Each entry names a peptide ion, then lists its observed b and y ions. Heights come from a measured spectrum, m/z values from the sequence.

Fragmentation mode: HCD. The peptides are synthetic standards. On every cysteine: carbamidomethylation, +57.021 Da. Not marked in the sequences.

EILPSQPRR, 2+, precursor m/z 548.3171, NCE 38
370.712 (100) <y6²⁺>
740.416 (85) <y6>
243.134 (69) <b2>
427.254 (48) <y7²⁺>
175.119 (37) <y1>
483.796 (16) <y8²⁺>
853.500 (14) <y7>
428.273 (12) <y3>
643.363 (10) <y5>
921.515 (7) <b8>
540.303 (3) <b5>
556.331 (3) <y4>
322.185 (2) <y5²⁺>
356.218 (2) <b3>
278.669 (1) <y4²⁺>

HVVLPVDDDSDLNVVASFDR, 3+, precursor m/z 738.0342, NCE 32
694.352 (100) <y6>
595.283 (70) <y5>
449.287 (69) <b4>
1192.548 (43) <b11>
907.463 (39) <y8>
524.246 (30) <y4>
793.420 (28) <y7>
336.203 (26) <b3>
645.408 (24) <b6>
175.119 (23) <y1>
237.135 (21) <b2>
760.435 (11) <b7>
1419.675 (9) <b13>
437.214 (8) <y3>
1020.547 (8) <y9>
875.462 (7) <b8>
1305.632 (7) <b12>
273.674 (6) <b5²⁺>
990.489 (6) <b9>
1135.574 (6) <y10>
759.875 (5) <b14²⁺>
1077.521 (5) <b10>
539.264 (4) <b10²⁺>
546.340 (4) <b5>
290.146 (3) <y2>
596.778 (3) <b11²⁺>
653.320 (3) <b12²⁺>
1222.606 (3) <y11>
495.748 (2) <b9²⁺>
710.341 (2) <b13²⁺>
1518.743 (2) <b14>
380.721 (1) <b7²⁺>
882.408 (1) <y16²⁺>
1337.633 (1) <y12>
1567.687 (1) <y14>

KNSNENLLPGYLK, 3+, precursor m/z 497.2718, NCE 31
577.334 (100) <y5>
687.306 (35) <b6>
800.390 (34) <b7>
289.171 (18) <y5²⁺>
573.263 (13) <b5>
690.419 (12) <y6>
480.282 (9) <y4>
260.197 (7) <y2>
344.156 (7) <b6²⁺>
147.113 (4) <y1>
400.698 (4) <b7²⁺>
423.260 (4) <y3>
444.220 (4) <b4>
243.145 (2) <b2>
287.135 (2) <b5²⁺>
803.503 (2) <y7>
913.474 (2) <b8>

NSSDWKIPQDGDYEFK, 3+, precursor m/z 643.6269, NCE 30
1098.474 (100) <y9>
549.741 (44) <y9²⁺>
202.082 (29) <b2>
873.362 (26) <y7>
294.181 (22) <y2>
758.336 (16) <y6>
1211.558 (14) <y10>
864.399 (13) <y14²⁺>
586.287 (11) <y4>
763.370 (11) <y12²⁺>
820.883 (10) <y13²⁺>
147.113 (7) <y1>
831.400 (7) <b7>
670.330 (6) <y11²⁺>
907.915 (6) <y15²⁺>
1001.421 (6) <y8>
404.141 (5) <b4>
606.283 (4) <y10²⁺>
701.314 (4) <y5>
423.224 (2) <y3>
590.221 (2) <b5>

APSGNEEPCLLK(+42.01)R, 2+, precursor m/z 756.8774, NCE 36
828.476 (100) <y6>
1344.658 (32) <y11>
957.519 (26) <y7>
1257.626 (19) <y10>
175.119 (15) <y1>
169.097 (13) <b2>
1086.561 (12) <y8>
458.309 (9) <y3>
1200.604 (9) <y9>
345.224 (8) <y2>
571.393 (7) <y4>
721.359 (7) <y12²⁺>
731.423 (7) <y5>
414.742 (5) <y6²⁺>
256.129 (3) <b3>
556.236 (2) <b6>

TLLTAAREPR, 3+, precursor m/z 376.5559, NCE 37
272.172 (100) <y2>
175.119 (33) <y1>
457.264 (26) <y8²⁺>
215.139 (14) <b2>
400.722 (13) <y7²⁺>
401.214 (10) <y3>
350.198 (4) <y6²⁺>
513.806 (4) <y9²⁺>
727.446 (4) <b7>
699.390 (2) <y6>
800.437 (2) <y7>
314.680 (1) <y5²⁺>
628.353 (1) <y5>

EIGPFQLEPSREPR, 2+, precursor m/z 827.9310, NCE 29
272.172 (100) <y2>
1383.690 (48) <b12>
763.410 (32) <y13²⁺>
741.400 (23) <y6>
1355.707 (23) <y11>
706.868 (19) <y12²⁺>
678.357 (10) <y11²⁺>
175.119 (6) <y1>
1254.648 (6) <b11>
672.335 (3) <b6>
1480.743 (3) <b13>

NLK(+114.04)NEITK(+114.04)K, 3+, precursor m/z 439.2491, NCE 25
490.298 (100) <y3>
601.349 (45) <y8²⁺>
544.807 (44) <y7²⁺>
713.358 (27) <b5>
603.382 (19) <y4>
228.134 (13) <b2>
357.182 (10) <b5²⁺>
389.251 (10) <y2>
470.272 (9) <b3>
846.468 (7) <y6>
147.113 (6) <y1>
245.653 (5) <y3²⁺>
302.195 (4) <y4²⁺>
423.738 (4) <y6²⁺>
732.425 (4) <y5>
584.315 (3) <b4>
413.725 (2) <b6²⁺>

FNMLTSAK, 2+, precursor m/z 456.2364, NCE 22
650.354 (100) <y6>
262.119 (65) <b2>
406.230 (46) <y4>
764.397 (41) <y7>
519.314 (39) <y5>
393.159 (12) <b3>
305.182 (10) <y3>
147.113 (3) <y1>
218.150 (3) <y2>
325.681 (3) <y6²⁺>
382.702 (3) <y7²⁺>
506.243 (2) <b4>

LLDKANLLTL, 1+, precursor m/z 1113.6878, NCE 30
768.461 (100) <b7>
655.377 (75) <b6>
541.334 (67) <b5>
881.545 (67) <b8>
982.593 (33) <b9>
470.297 (27) <b4>
342.202 (19) <b3>
227.175 (14) <b2>
887.520 (12) <y8>
772.493 (9) <y7>
1000.604 (4) <y9>

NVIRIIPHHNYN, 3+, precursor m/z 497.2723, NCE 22
133.061 (100) <y1>
679.378 (90) <b11²⁺>
638.849 (50) <y10²⁺>
597.846 (40) <b10²⁺>
781.338 (40) <y6>
214.119 (30) <b2>
298.698 (30) <b5²⁺>
391.172 (30) <y6²⁺>
596.388 (30) <b5>
355.240 (20) <b6²⁺>
296.124 (10) <y2>
540.825 (10) <b9²⁺>
709.472 (10) <b6>

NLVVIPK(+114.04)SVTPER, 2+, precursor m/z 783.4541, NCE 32
1027.553 (100) <y8>
327.203 (53) <b3>
1140.637 (37) <y9>
1239.706 (35) <y10>
514.280 (34) <y8²⁺>
228.134 (27) <b2>
426.271 (23) <b4>
1338.774 (10) <y11>
570.822 (7) <y9²⁺>
401.214 (5) <y3>
688.362 (4) <y6>
175.119 (3) <y1>
502.262 (3) <y4>
930.500 (3) <y7>
539.355 (2) <b5>
601.330 (1) <y5>